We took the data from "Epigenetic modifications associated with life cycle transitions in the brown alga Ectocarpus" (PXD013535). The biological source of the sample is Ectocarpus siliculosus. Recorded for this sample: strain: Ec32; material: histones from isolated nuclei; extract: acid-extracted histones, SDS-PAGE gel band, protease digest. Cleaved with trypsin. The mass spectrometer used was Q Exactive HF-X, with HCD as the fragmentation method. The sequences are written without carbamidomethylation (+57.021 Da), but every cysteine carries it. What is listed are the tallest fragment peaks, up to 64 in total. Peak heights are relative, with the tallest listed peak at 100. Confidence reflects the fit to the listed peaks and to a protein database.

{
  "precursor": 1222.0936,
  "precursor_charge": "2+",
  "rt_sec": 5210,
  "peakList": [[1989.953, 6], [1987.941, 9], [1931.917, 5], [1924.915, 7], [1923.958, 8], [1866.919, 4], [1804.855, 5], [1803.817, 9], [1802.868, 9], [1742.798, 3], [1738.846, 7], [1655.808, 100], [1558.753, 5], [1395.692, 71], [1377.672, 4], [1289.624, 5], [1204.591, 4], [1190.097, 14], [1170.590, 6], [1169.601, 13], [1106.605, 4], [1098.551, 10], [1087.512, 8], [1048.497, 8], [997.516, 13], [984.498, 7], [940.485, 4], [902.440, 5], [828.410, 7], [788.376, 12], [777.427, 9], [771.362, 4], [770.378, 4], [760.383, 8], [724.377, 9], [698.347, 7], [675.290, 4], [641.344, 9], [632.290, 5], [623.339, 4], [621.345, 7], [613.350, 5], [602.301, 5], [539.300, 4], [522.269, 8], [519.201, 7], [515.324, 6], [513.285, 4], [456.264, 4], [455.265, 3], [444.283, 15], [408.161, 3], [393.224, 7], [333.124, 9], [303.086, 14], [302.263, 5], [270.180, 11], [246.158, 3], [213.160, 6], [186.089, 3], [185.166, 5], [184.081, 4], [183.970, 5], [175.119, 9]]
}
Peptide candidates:
* GVLWGGAM[+15.9949]PYPEATGYGVVEFAR (99%)
Formula: C113H163N27O32S | Theoretical neutral mass: 2442.1678 Da | Bond coverage: 17 of 22 | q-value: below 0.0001 | Protein match: glutamate dehydrogenase (NADP(+)) (GDH1, D8LK56) | Taxon: Ectocarpus siliculosus | Precursor neutral mass: 2442.173 Da | Residues whose order the peaks leave open: G1-L3, G6-A7, P11-E12, G17-V18
Annotation:
* 175.119 = y1
* 185.166 = internal VL-CO
* 186.089 = internal GGA
* 213.160 = internal VL
* 246.158 = y2
* 270.180 = b3
* 333.124 = internal GGAM[+15.9949]
* 393.224 = y3
* 408.161 = internal M[+15.9949]PY
* 456.264 = b4
* 513.285 = b5
* 522.269 = y4
* 613.350 = a7
* 621.345 = y5
* 623.339 = b7-H2O
* 641.344 = b7
* 698.347 = y13(2+)
* 724.377 = b8-CH4SO
* 760.383 = a8
* 770.378 = b8-H2O
* 771.362 = y14-NH3(2+)
* 777.427 = y7
* 788.376 = b8
* 828.410 = y15(2+)
* 940.485 = y8
* 984.498 = b10-CH4SO
* 997.516 = y9
* 1048.497 = b10
* 1087.512 = y20(2+)
* 1098.551 = y10
* 1169.601 = y11
* 1190.097 = parent-CH4SO(2+)
* 1377.672 = y13-H2O
* 1395.692 = y13
* 1558.753 = y14
* 1655.808 = y15
* 1738.846 = y16-CH4SO
* 1802.868 = y16
* 1804.855 = b18-H2O
* 1866.919 = y18-CH4SO
* 1987.941 = y19